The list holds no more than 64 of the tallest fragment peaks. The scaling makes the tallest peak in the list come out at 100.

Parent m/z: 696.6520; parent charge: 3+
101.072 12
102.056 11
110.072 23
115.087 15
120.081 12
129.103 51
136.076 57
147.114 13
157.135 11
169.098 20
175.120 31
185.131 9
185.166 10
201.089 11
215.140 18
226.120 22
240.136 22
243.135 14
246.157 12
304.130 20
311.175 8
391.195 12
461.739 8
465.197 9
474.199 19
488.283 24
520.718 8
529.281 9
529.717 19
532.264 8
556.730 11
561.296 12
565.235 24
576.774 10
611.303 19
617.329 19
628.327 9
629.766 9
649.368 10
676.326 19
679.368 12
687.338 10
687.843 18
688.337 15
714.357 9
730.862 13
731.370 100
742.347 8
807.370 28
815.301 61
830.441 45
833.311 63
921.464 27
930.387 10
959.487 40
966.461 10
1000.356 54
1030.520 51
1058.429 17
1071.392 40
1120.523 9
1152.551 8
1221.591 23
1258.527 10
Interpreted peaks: 175.120 = y1 +R, 246.157 = y2 +A, 488.283 = y4 +LE, 617.329 = y5 +E, 731.370 = y6 +N, 830.441 = y7 +V, 959.487 = y8 +E, 1030.520 = y9 +A, 628.327 = y11²⁺ +PQ, 833.311 = b7, 1058.429 = b9 +PQ, 529.717 = b9²⁺, 565.235 = b10²⁺ +A, 629.766 = b11²⁺ +E, 714.357 = y6-NH3, 815.301 = b7-H2O, 520.718 = b9-H2O²⁺, 556.730 = b10-NH3²⁺, 102.056 = a1, 201.089 = internal AE, 215.140 = internal EL-CO, 226.120 = internal PQ, 243.135 = internal EL, 101.072 = imm Q
Match: EMGREDDPQAEVNELEAR
P(correct): 0.99
PTMs: none; Theoretical neutral mass: 2086.9226 Da; Error: +5.6 ppm; Precursor neutral mass: 2086.934 Da; Residues the ladder does not order: E1-D7, P8-Q9, L15-E16

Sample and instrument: Species listed for the study: Nitratidesulfovibrio vulgaris str. Hildenborough and Methanococcus maripaludis S2. Conditions of this sample: material: whole cells; medium: CCMA medium, anaerobic, 37 °C; time: stationary phase. The proteins had been digested by trypsin. Tandem mass spectra were obtained on Orbitrap Exploris 480 by means of HCD fragmentation.